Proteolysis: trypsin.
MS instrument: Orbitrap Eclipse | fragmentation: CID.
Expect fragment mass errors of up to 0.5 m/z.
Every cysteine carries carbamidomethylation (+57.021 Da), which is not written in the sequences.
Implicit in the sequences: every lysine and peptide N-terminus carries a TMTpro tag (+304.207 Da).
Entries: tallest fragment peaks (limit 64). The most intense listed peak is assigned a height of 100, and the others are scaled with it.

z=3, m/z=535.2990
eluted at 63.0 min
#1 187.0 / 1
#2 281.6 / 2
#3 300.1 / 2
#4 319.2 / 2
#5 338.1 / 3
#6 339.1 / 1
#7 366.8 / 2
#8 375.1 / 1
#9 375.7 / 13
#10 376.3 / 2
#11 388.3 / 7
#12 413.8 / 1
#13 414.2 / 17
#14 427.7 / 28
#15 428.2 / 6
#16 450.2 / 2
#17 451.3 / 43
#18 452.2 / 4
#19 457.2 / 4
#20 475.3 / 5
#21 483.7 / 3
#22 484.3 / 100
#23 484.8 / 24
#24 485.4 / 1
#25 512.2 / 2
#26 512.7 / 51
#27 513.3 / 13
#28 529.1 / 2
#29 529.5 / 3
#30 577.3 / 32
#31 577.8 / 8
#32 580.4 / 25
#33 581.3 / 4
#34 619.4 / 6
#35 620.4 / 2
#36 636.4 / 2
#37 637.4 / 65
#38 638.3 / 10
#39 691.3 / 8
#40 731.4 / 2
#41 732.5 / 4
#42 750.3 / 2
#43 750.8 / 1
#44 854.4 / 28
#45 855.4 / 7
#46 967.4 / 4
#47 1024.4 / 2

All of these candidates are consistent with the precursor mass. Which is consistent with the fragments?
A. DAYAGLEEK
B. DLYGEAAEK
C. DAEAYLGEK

The answer is C.

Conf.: high, 99%
Assigned peaks: y4++ (375.7); b5++ (427.7); y1 (451.3); y1 13C (452.2); y5++ (457.2); b6-H2O++ (475.3); b6++ (484.3); b7++ (512.7); prec-H2O+++ (529.5); b8++ (577.3); y2 (580.4); y2 13C (581.3); y3-H2O (619.4); y3 (637.4); y3 13C (638.3); b4 (691.3); y4-H2O (732.5); b5 (854.4); b5 13C (855.4); b6 (967.4)